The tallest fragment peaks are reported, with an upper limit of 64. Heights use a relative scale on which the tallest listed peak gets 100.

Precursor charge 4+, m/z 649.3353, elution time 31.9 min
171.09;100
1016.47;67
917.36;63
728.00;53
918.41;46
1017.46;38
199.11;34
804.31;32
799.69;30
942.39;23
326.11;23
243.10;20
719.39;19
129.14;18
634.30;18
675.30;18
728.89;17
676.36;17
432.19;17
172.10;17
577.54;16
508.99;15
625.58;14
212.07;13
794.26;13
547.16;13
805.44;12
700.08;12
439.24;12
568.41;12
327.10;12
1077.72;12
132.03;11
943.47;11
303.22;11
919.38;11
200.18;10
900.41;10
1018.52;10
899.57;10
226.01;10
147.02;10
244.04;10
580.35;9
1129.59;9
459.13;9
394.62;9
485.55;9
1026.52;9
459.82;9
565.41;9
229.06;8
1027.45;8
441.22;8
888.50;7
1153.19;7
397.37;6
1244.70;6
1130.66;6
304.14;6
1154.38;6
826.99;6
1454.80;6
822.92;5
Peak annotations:
| m/z | ion |
|---|---|
| 147.02 | y1+ |
| 303.22 | y2+ |
| 432.19 | y3+ |
| 547.16 | y4+ |
| 675.30 | y5+ |
| 804.31 | y6+ |
| 917.36 | y7+ |
| 459.13 | y7++ |
| 1016.47 | y8+ |
| 508.99 | y8++ |
| 1129.59 | y9+ |
| 565.41 | y9++ |
| 1454.80 | y12+ |
| 728.00 | y12++ |
| 485.55 | y12+++ |
| 899.57 | y15++ |
| 1077.72 | y19++ |
| 799.69 | y21+++ |
| 199.11 | b2+ |
| 441.22 | b4+ |
| 129.14 | y1-H2O+ |
| 900.41 | y7-NH3+ |
| 171.09 | a2+ |
| 805.44 | y6+ isotope |
| 918.41 | y7+ isotope |
| 1017.46 | y8+ isotope |
| 1130.66 | y9+ isotope |
Interpretation: VVNQGNGKDLDPNNIVLEQDERK
Confidence in the match: firm
Modifications: none
Chemical formula: C108H180N34O40
Share of listed intensity explained: 60%
Cleavages seen: 13 of 22
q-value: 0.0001
Protein match: Zinc finger CCHC domain-containing protein 17 (zcchc17.L, A0A1L8HE75)
Protein positions: 81-103
Measured neutral mass: 2593.312 Da
Order not shown by the fragments: N3-Q4, G5-K8, D9-D11, P12-N14

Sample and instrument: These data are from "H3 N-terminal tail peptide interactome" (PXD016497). The sample originates from Xenopus laevis. The sample was digested using trypsin. Spectra were recorded on Orbitrap Fusion using HCD fragmentation. Fragments were measured at unit resolution, so match them within 0.5 m/z.